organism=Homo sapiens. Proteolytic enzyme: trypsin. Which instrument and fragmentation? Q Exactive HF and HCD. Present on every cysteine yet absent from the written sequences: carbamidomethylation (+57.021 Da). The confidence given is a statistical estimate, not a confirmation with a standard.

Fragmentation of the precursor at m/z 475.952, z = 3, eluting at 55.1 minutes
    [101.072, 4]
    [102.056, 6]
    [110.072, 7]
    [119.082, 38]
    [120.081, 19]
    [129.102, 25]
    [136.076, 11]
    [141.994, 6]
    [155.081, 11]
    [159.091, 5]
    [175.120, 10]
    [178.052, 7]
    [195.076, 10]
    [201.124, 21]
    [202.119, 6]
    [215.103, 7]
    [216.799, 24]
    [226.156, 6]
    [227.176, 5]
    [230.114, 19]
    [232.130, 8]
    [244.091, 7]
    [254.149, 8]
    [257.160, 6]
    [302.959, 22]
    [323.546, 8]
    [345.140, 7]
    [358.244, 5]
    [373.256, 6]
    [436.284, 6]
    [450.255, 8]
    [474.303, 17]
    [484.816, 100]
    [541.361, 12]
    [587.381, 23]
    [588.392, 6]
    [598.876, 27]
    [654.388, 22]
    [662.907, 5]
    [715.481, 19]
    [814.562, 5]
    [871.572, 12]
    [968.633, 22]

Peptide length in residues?
It has 13 residues.

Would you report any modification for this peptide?
None to report.

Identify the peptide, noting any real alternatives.
* TQDLPGVKLTVVR (confidence 99%)

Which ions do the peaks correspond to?
y1	175.120
y3	373.256
y4	474.303
y5	587.381
y6	715.481
y6²⁺	358.244
y7	814.562
y8	871.572
y8²⁺	436.284
y9	968.633
y9²⁺	484.816
y10²⁺	541.361
y11²⁺	598.876
y12²⁺	662.907
b2	230.114
b3	345.140
y2-NH3	257.160
y12-NH3²⁺	654.388
a2	202.119
internal PG	155.081
internal TV	201.124
internal QD	244.091
internal PGV	254.149
immonium Q	101.072

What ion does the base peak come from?
The ion y9²⁺ accounts for m/z 484.816: the last 9 residues (PGVKLTVVR), charge 2+.

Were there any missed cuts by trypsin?
The sequence shows 1: after K8.

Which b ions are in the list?
b2 and b3.